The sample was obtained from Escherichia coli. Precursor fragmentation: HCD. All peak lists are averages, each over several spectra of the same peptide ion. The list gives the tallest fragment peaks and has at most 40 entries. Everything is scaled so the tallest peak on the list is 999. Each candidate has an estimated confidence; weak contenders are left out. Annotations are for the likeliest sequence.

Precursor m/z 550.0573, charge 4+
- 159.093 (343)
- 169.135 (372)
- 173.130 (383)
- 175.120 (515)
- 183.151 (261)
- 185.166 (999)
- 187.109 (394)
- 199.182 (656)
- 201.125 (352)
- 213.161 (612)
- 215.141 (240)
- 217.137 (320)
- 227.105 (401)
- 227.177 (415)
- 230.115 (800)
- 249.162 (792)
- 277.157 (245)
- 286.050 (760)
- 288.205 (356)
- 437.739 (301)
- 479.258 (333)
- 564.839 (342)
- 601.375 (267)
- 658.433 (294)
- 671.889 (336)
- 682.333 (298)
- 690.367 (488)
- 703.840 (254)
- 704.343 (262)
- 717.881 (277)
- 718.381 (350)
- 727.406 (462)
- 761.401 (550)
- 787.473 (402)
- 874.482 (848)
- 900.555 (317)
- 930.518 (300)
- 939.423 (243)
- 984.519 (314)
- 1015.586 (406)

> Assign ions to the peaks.
y_1 +R = 175.120; y_2 +L = 288.205; y_5 +KEI = 658.433; y_6 +E = 787.473; y_7 +I = 900.555; y_8 +D = 1015.586; y_9++ +L = 564.839; y_11++ +DV = 671.889; b_7 = 727.406; b_14-H2O++ = 761.401; a_2 = 183.151

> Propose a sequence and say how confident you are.
LPKTDTAQDVLDIEKEILR
Conf.: confident

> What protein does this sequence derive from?
Citrate lyase subunit beta (citE, P0A9I1), residues 102 to 120.

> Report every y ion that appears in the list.
y1, y2, y5, y6, y7, y8, y9 and y11.

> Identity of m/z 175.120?
m/z 175.120 is assigned as y_1, that is, the last residue (R), charge 1+.

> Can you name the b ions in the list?
b7.